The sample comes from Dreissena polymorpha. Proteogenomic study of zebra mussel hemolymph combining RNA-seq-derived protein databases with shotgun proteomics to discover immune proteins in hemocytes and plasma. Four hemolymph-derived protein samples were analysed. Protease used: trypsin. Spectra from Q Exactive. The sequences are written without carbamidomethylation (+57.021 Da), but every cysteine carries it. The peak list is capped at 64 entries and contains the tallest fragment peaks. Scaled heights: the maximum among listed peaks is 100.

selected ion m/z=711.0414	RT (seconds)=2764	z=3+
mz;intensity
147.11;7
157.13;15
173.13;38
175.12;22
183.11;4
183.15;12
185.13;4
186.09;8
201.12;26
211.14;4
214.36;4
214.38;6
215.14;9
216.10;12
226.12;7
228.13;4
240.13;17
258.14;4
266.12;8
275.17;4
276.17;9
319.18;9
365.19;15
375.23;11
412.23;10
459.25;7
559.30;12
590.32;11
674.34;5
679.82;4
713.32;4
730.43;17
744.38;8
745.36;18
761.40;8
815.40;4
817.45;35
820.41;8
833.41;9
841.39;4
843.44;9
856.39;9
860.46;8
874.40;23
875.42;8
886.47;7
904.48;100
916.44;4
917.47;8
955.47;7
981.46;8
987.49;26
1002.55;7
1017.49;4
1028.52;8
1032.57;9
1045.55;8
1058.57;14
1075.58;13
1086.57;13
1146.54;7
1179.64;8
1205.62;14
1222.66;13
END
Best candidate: VQHPQK(+43.01)VGQVLEADFHQK, probability 0.90
PTMs: carbamylation on K6
Intensity explained: 27%
Bond coverage: 13 of 17
Protein match: Dolichyl-diphosphooligosaccharide--protein glycosyltransferase subunit 2 (DPMN_069810, A0A9D3YZQ2)
Protein positions: 399-416
Precursor neutral mass: 2130.102 Da
Order not fixed by the main ion series: V1-Q2, P4-K6, V7-G8
Interpreted peaks: y1 147.11, y2 275.17, y3 412.23, y4 559.30, y5 674.34, y6 745.36, y7 874.40, y8 987.49, y9 1086.57, b2 228.13, b3 365.19, b6 761.40, b8^2+ 459.25, b9 1045.55, b15^2+ 860.46, y2-NH3 258.14, y7-H2O 856.39, b6-NH3 744.38, b7-NH3 843.44, b9-NH3 1028.52